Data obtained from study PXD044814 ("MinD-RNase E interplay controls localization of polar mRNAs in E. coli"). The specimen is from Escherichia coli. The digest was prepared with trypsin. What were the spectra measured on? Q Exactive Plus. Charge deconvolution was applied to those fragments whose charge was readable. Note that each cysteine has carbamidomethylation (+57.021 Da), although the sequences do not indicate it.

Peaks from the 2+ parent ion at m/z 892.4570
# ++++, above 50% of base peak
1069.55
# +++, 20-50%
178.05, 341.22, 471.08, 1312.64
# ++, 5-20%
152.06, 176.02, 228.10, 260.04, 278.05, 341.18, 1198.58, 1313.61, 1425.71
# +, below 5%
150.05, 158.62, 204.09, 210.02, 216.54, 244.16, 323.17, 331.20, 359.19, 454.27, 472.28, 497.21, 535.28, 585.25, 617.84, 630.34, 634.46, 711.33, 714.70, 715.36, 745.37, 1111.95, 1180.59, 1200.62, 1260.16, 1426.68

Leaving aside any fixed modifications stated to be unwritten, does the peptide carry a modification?
The answer is no.

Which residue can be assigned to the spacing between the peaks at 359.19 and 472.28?
Spacing 113.09 -> leucine or isoleucine (L/I), residue mass 113.08.

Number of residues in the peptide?
It contains 17 residues.

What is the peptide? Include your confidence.
ASSLLNEPQVDTSTPPK, secure, 99%

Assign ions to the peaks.
244.16 (y2), 341.22 (y3), 630.34 (y6), 745.37 (y7), 1069.55 (y10), 535.28 (y10++), 1198.58 (y11), 1312.64 (y12), 1425.71 (y13), 359.19 (b4), 472.28 (b5), 715.36 (b7), 1180.59 (y11-H2O), 228.10 (b3-H2O), 341.18 (b4-H2O), 454.27 (b5-H2O), 1426.68 (b14-NH3), 331.20 (a4)

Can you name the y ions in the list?
y2, y3, y6, y7, y10, y11, y12 and y13.

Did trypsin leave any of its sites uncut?
It has none.

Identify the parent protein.
Uncharacterized protein YibQ (yibQ, P37691), residues 234 to 250.